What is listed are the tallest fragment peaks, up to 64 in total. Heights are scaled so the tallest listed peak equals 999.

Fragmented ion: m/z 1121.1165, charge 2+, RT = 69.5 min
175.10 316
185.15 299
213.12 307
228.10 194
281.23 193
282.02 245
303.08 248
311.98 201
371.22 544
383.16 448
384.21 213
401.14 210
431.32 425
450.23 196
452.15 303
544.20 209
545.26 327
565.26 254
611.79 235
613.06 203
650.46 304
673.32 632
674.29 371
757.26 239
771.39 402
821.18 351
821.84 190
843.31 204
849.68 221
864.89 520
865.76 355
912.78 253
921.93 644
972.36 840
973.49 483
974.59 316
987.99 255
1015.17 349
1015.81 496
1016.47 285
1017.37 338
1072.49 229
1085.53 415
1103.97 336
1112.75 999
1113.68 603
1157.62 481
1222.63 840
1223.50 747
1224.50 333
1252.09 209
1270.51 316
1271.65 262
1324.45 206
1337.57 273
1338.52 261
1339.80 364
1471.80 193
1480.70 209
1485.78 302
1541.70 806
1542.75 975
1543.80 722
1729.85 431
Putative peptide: VISTLSVGFDHLALDEIKQR (confidence 0.99)
Elemental formula: C100H165N27O31
Bond coverage: 15 of 19
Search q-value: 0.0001
Residues the ladder does not order: V1-I2, S3-T4, A13-D15
Fragment matches:
175.10: y1+
185.15: a2+
213.12: b2+
282.02: b3-H2O+
303.08: y2+
383.16: b4-H2O+
401.14: b4+
431.32: y3+
544.20: y4+
611.79: y10++
673.32: y5+
757.26: b8+
771.39: y13++
821.18: y14++
864.89: y15++
972.36: y8+
973.49: y8+ 13C
1015.17: y18++
1085.53: y9+
1222.63: y10+
1223.50: y10+ 13C
1337.57: y11+
1338.52: y11+ 13C
1541.70: y13+

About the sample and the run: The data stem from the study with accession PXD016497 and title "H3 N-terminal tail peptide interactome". Sample species: Xenopus laevis. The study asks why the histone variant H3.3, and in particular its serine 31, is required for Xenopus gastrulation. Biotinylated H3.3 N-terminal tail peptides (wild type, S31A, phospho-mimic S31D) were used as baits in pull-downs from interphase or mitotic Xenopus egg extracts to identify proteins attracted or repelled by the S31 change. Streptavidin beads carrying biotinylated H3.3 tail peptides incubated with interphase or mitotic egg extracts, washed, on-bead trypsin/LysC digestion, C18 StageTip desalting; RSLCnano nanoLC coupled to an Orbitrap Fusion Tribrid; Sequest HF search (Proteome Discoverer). Proteolysis: trypsin. Fragmented by HCD. Low-resolution MS/MS; allow 0.5 m/z on fragment masses.